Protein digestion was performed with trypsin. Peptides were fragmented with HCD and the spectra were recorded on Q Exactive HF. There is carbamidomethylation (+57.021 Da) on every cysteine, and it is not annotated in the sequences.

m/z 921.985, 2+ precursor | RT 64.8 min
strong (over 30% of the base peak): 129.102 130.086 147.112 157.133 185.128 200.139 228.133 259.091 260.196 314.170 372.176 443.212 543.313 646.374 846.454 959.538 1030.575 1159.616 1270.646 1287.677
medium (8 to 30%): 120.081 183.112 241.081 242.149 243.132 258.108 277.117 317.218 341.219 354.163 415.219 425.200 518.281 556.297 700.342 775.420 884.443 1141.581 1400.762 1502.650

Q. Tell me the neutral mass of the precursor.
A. Evaluating 2 × (m/z − 1.00728) gives 1841.955 Da.

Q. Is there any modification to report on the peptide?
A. Negative.

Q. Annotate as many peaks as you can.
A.
y1+ +K: 147.112
y2+ +L: 260.196
y4+ +EE: 518.281
y5+ +K: 646.374
y6+ +E: 775.420
y7+ +A: 846.454
y8+ +I: 959.538
y9+ +A: 1030.575
y10+ +E: 1159.616
y11+ +Q: 1287.677
y12+ +L: 1400.762
b2+ +AL: 185.128
b3+ +E: 314.170
b4+ +E: 443.212
b5+ +L: 556.297
y1-H2O+: 129.102
y1-NH3+: 130.086
y11-NH3+: 1270.646
b4-H2O+: 425.200
a2+: 157.133
a4+: 415.219
internal-EE-H2O: 241.081
internal-LQ: 242.149
internal-LE: 243.132
internal-QE: 258.108
internal-EE: 259.091
internal-LEE-H2O: 354.163
internal-LEE: 372.176

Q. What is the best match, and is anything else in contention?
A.
1) ALEELQEAIAEKEELK: confident

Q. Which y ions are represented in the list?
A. y1, y2, y4, y5, y6, y7, y8, y9, y10, y11 and y12.

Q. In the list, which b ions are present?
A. b2, b3, b4 and b5.